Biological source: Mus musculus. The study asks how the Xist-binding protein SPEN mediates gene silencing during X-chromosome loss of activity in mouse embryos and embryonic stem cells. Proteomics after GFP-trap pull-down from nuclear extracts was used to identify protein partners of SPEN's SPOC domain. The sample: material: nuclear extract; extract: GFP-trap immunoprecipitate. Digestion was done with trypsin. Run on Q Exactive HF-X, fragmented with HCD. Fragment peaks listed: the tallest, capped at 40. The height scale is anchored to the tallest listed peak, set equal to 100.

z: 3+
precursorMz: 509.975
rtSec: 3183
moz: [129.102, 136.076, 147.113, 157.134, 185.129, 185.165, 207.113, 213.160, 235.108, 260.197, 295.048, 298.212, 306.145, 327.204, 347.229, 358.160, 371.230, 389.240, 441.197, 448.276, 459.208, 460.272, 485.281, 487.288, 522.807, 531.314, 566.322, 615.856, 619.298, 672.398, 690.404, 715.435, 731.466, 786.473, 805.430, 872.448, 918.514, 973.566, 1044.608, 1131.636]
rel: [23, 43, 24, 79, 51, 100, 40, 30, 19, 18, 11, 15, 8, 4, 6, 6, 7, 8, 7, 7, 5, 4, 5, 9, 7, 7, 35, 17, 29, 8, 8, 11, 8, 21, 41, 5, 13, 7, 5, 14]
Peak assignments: y1 147.113, y2 260.197, y3 389.240, y6 731.466, y8 973.566, y8++ 487.288, y9 1044.608, y9++ 522.807, y10 1131.636, y10++ 566.322, y11++ 615.856, y12++ 672.398, b2 185.129, b3 298.212, y1-H2O 129.102, y3-H2O 371.230, a2 157.134
Sequence: ALLVSANQTLKELK (almost certain)
Calculated mass: 1526.9032 Da; Bonds covered: 9 of 13; Source protein: Ubiquitin carboxyl-terminal hydrolase 48 (Usp48, Q3V0C5); Position in protein: 963-976; Neutral mass: 1526.903 Da; Stretches of unproven order: A1-L2, N7-Q8, T9-K11
Likely interfering peptide: VLDELTLSK (2+, m/z 509.29): b2 213.160, y3 347.229, y4 448.276, y6 690.404, y7 805.430, y8 918.514